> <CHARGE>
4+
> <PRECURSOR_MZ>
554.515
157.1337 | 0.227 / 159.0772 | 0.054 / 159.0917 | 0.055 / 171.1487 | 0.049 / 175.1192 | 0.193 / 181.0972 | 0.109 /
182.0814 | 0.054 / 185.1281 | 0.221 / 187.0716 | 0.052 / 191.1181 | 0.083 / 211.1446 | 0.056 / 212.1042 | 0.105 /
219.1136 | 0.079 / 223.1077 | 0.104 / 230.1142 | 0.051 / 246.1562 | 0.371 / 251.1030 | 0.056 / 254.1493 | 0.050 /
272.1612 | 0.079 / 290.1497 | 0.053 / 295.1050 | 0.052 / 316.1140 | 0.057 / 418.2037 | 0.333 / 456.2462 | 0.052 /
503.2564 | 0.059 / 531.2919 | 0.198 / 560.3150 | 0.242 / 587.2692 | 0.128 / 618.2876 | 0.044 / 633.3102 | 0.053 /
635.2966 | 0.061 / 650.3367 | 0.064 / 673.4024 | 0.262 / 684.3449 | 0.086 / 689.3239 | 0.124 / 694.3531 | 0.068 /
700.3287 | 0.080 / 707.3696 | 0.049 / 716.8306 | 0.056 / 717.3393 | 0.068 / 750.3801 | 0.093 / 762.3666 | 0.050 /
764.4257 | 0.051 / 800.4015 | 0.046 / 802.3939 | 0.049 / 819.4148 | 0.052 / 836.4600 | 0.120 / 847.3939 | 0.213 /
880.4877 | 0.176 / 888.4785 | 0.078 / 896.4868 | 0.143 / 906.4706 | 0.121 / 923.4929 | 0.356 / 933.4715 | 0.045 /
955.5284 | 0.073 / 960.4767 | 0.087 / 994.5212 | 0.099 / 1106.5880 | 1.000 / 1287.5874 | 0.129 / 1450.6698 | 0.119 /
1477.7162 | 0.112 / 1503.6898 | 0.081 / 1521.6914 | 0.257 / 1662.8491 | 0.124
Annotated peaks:
175.12  y1 +R
246.16  y2 +A
181.10  y3++ +D
418.20  y4 +G
531.29  y5 +L
694.35  y6 +Y
295.11  b2 +(fo)-EH
1287.59  b11
1450.67  b12 +Y
1521.69  b13 +A
635.30  b11-H2O++
716.83  b12-H2O++
1503.69  b13-H2O
Potential peptides: {"(fo)-EHSDKPLHDISYAYLGDAR": "75%"}
Observed mass: 2214.031 Da

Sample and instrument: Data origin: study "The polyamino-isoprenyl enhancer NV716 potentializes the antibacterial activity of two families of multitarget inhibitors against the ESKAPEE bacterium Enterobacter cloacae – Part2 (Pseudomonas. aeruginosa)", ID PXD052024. The sample was sourced from Pseudomonas aeruginosa BWHPSA046. Recorded for this sample: strain: PAO1; material: total cell lysate; extract: streptavidin enrichment of desthiobiotin-clicked proteins. The proteins had been digested by trypsin. For these measurements the instrument was Q Exactive Plus. Fragment m/z values are singly charged equivalents where a charge could be assigned, and as recorded otherwise.